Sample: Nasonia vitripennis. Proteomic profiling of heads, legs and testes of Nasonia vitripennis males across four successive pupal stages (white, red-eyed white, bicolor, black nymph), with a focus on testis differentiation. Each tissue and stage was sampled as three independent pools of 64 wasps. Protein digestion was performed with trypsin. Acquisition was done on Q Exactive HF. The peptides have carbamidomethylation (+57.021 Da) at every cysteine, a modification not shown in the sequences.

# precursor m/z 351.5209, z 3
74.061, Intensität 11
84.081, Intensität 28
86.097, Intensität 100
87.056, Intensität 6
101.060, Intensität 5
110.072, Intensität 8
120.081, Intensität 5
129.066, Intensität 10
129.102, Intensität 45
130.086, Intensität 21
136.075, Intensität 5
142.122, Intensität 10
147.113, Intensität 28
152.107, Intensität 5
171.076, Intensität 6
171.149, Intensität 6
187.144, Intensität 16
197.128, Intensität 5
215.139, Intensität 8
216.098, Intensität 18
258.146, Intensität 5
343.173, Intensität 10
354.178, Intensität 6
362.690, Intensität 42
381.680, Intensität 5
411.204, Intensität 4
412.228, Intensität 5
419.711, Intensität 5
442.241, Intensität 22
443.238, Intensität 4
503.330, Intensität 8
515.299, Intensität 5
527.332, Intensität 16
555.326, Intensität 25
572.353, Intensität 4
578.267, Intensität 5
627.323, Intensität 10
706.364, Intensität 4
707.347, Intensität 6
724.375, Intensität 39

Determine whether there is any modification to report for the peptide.
No, none.

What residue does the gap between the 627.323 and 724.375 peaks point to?
Observed difference: 97.052. Matching residue: proline (P). Residue mass: 97.053.

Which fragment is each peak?
mz,ion
147.113,y1
74.061,y1 2+
412.228,y3
627.323,y5
724.375,y6
362.690,y6 2+
419.711,y7 2+
215.139,b2
129.102,y1-H2O
130.086,y1-NH3
258.146,y2-NH3
706.364,y6-H2O
707.347,y6-NH3
354.178,y6-NH3 2+
411.204,y7-NH3 2+
197.128,b2-H2O
187.144,a2
216.098,int TN
578.267,int PTNHQ
84.081,imm. K-NH3
86.097,imm. L/I
87.056,imm. N
110.072,imm. H

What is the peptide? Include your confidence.
LTNPTNHQK [confident, 99%]

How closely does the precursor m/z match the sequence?
The theoretical m/z is 351.5210, which gives an error of -0.2 ppm.

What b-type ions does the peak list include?
b2.

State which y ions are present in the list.
y1, y3, y5, y6 and y7.

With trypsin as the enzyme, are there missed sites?
None present.